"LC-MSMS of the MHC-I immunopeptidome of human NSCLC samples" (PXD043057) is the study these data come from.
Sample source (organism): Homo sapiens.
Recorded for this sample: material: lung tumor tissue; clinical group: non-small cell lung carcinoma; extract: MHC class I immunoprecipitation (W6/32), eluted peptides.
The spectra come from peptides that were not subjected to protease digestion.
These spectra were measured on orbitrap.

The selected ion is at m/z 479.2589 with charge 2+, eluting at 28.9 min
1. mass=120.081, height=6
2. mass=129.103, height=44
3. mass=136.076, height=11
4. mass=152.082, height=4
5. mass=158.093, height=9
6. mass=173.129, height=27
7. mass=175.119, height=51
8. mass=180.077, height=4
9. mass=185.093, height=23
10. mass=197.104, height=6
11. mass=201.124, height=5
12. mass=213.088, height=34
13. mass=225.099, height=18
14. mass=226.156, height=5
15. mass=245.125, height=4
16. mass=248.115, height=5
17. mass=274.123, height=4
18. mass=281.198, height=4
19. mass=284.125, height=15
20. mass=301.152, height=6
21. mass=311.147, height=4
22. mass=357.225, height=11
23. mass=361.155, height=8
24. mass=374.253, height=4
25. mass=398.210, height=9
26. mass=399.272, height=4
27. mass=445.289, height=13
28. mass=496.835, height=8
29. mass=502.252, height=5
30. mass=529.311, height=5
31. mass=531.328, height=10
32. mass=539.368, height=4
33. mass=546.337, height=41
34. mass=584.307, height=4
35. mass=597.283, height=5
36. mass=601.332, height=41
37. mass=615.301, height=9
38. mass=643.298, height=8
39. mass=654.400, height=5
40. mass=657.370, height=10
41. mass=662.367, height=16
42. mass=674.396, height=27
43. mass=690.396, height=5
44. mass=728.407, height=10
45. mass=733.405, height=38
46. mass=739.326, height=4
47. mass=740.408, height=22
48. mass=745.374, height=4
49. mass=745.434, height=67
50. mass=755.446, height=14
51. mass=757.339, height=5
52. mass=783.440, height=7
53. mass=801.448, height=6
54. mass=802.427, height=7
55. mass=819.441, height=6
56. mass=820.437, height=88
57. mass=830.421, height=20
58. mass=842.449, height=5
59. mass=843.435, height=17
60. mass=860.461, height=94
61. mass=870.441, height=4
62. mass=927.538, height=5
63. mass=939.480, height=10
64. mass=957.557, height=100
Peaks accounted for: y1 +R 175.12 | y3 +AK 374.25 | y4 +A 445.29 | y5 +T 546.34 | y6 +Q 674.40 | y7 +A 745.43 | y8 +D 860.46 | b2 +PD 213.09 | b3 +A 284.13 | y1-17 158.09 | y3-17 357.23 | y5-17 529.31 | y6-17 657.37 | y7-17 728.41 | y8-18 842.45 | y8-17 843.44 | a2 185.09 | int(AQT) 301.15
ID: PDAQTAAKR
P(correct): 99%
Calculated monoisotopic mass: 956.5039 Da
Precursor error: -0.7 ppm
Source protein: Regulator of G-protein signaling 10 (RGS10, O43665)
Protein's organism: Homo sapiens
Neutral mass: 956.503 Da